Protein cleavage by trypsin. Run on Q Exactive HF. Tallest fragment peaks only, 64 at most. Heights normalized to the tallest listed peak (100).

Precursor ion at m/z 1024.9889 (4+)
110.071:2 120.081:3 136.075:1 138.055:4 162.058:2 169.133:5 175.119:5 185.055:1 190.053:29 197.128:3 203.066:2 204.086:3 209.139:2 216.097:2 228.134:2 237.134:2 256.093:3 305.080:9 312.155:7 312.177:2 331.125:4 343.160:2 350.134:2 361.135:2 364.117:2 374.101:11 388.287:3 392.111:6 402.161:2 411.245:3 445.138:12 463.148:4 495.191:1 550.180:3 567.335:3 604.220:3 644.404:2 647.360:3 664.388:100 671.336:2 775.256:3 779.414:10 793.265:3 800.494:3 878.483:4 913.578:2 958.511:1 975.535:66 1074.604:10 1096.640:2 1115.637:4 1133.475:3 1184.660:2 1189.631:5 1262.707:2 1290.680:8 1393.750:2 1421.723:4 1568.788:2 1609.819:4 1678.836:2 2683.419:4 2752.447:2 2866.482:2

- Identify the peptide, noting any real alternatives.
  - [Acetyl]-M[Oxidation]DSASQDINLNS[Phospho]PNK[TMTpro]GVLSDFMTDVPVDPGVVHR 0.90
- [Acetyl]-M[Oxidation]DSASQDINLNSPNK[TMTpro]GVLS[Phospho]DFMTDVPVDPGVVHR 0.05

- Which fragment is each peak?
  110.071,H immonium
120.081,F immonium
162.058,a(1)
169.133,VP-CO internal
175.119,y(1)
185.055,DS-H2O internal
190.053,b(1)
197.128,VP internal
203.066,DS internal
209.139,VH-CO internal
216.097,SQ internal
228.134,IN internal
237.134,VH internal
305.080,b(2)
312.155,DVP internal
312.177,y(2)
331.125,SQD internal
343.160,DIN internal
350.134,SDF internal
361.135,DSAS internal
364.117,a(3)
374.101,b(3)-H2O
392.111,b(3)
402.161,ASQD internal
411.245,y(3)
445.138,b(4)-H2O
463.148,b(4)
495.191,DFMT internal
550.180,b(5)
567.335,y(5)
644.404,PNK[TMTpro] internal
647.360,y(6)-NH3
664.388,y(6)
775.256,b(7)-H2O
779.414,y(7)
793.265,b(7)
800.494,PNK[TMTpro]GV internal
878.483,y(8)
913.578,PNK[TMTpro]GVL internal
958.511,y(9)-NH3
975.535,y(9)
1074.604,y(10)
1133.475,b(10)
1189.631,y(11)
1290.680,y(12)
1421.723,y(13)
1568.788,y(14)
2683.419,y(22)
2752.447,y(23)-H3PO4
2866.482,y(24)-H3PO4

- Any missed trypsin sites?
  Count: 1. Location: after K15.

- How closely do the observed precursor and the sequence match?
  The expected m/z is 1024.9884, making the error +0.5 ppm.